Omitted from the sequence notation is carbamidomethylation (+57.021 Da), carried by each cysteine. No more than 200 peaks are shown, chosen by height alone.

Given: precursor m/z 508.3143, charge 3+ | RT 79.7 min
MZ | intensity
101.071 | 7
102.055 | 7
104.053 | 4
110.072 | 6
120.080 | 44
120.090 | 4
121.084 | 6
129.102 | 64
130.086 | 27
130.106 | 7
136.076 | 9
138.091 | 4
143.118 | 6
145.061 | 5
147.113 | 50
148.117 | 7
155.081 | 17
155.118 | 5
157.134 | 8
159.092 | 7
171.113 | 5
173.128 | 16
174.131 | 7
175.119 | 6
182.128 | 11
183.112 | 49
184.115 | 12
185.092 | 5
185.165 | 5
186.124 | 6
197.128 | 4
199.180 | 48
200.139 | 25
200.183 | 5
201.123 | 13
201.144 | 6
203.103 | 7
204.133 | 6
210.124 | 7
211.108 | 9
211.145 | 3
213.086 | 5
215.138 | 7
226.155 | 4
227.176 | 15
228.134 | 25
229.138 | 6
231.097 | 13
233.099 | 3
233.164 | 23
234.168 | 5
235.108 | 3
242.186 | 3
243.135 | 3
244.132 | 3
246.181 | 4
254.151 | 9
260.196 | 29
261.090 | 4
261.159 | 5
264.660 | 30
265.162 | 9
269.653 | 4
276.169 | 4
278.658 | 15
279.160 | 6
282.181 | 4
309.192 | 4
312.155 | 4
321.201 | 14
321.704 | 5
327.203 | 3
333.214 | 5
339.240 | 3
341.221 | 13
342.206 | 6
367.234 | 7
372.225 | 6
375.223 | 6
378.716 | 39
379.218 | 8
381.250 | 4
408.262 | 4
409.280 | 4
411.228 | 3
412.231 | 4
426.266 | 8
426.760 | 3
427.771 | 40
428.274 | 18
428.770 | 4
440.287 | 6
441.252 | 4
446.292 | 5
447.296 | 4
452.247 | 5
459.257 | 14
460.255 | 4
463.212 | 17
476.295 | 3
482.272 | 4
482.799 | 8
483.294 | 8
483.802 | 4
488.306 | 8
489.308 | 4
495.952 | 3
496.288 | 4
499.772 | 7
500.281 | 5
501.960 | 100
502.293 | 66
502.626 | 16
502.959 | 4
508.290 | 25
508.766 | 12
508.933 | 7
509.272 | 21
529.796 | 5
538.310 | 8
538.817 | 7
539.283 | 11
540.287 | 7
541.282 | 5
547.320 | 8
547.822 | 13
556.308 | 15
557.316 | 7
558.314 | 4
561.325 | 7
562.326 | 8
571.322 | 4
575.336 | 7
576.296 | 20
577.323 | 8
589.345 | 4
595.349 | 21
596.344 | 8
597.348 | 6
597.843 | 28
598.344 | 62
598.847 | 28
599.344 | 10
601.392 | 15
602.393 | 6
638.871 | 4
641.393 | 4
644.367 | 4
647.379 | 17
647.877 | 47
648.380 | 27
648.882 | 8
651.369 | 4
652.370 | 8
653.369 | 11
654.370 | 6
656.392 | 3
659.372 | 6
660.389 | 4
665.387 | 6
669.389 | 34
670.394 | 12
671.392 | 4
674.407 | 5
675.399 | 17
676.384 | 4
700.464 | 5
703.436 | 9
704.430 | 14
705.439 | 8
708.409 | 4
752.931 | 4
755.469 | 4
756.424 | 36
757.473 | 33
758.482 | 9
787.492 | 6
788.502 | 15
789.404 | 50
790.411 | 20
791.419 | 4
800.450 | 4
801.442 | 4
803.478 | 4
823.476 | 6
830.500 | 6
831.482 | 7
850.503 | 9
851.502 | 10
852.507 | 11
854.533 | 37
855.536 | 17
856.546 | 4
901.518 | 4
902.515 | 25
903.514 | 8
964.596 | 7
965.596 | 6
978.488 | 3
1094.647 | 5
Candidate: SGVKSPLPGVILDIK
Confidence in the match: 0.90
Mods: none
Elemental formula: C70H123N17O20
Precursor error: +5.3 ppm
Order not shown by the fragments: S1-G2
Ion assignments: 129.102 = y1-H2O, 147.113 = y1, 427.771 = y8²⁺, 854.533 = y8, 669.389 = b7, 757.473 = y7, 260.196 = y2, 130.086 = y1-NH3, 595.349 = int(PGVILD), 428.274 = y8²⁺ 13C, 855.536 = y8 13C, 556.308 = b6, 601.392 = y5, 278.658 = b6²⁺, 459.257 = b5, 670.394 = b7 13C, 539.283 = b6-NH3, 254.151 = int(PGV), 758.482 = y7 13C, 488.306 = y4, 652.370 = b7-NH3, 540.287 = b6-NH3 13C, 130.106 = y1-H2O 13C, 148.117 = y1 13C, 557.316 = b6 13C, 367.234 = int(LPGV), 823.476 = b9, 602.393 = y5 13C, 279.160 = b6²⁺ 13C, 372.225 = b4, 375.223 = y3, 145.061 = b2, 700.464 = y6, 269.653 = b6-H2O²⁺, 641.393 = a7, 412.231 = b9²⁺, 558.314 = b6 13C2, 856.546 = y8 13C2, 671.392 = b7 13C2, 441.252 = b5-H2O, 489.308 = y4 13C, 242.186 = y2-H2O, 244.132 = b3
Probable second peptide in the scan: QVVTELFKEISVK [z=3] - 228.134 = b2, 246.181 = y2, 327.203 = b3, 333.214 = y3, 575.336 = y5, 703.436 = y6, 850.503 = y7

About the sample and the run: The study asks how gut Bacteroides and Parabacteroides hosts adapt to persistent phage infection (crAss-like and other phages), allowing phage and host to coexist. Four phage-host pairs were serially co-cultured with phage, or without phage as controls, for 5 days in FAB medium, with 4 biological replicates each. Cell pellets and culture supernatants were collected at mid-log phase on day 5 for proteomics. enzyme=trypsin. The mass spectrometer used was Orbitrap Exploris 480, with HCD as the fragmentation method.